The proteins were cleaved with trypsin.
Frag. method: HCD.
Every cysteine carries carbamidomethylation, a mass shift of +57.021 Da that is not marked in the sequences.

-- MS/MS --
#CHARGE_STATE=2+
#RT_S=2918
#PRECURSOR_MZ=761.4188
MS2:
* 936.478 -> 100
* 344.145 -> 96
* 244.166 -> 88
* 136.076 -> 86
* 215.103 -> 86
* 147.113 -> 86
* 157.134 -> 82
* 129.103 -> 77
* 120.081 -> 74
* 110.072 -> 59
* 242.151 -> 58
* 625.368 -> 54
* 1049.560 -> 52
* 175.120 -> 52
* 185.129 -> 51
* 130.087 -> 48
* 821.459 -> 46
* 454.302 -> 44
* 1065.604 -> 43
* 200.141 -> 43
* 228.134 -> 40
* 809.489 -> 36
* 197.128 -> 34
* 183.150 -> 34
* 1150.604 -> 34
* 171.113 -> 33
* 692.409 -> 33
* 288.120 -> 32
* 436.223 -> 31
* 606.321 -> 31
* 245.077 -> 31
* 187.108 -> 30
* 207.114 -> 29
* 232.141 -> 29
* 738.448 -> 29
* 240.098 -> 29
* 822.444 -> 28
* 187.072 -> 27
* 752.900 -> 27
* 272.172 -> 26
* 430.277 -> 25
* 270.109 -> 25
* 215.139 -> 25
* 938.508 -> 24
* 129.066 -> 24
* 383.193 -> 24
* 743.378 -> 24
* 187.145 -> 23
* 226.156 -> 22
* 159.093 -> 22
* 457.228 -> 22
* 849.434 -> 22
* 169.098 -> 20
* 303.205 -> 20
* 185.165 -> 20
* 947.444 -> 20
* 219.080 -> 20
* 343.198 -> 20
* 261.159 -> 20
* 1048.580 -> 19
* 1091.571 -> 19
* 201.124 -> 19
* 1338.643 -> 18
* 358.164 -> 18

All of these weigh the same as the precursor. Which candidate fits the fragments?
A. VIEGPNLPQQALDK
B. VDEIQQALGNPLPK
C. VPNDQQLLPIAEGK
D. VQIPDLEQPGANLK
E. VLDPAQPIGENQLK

It's B: VDEIQQALGNPLPK. Matched b and y ions: 1 for A, 10 for B, 2 for C, 2 for D and 1 for E.

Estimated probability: 99%
Ions assigned:
b9-H2O 936.478
b3 344.145
y2 244.166
b2 215.103
y1 147.113
y1-H2O 129.103
ALG internal 242.151
y6 625.368
y1-NH3 130.087
y4 454.302
y10 1065.604
y8 809.489
a2 187.108
y7 738.448
p-NH3²⁺ 752.900
y2-H2O 226.156
b4 457.228
y10-NH3 1048.580
DEI internal 358.164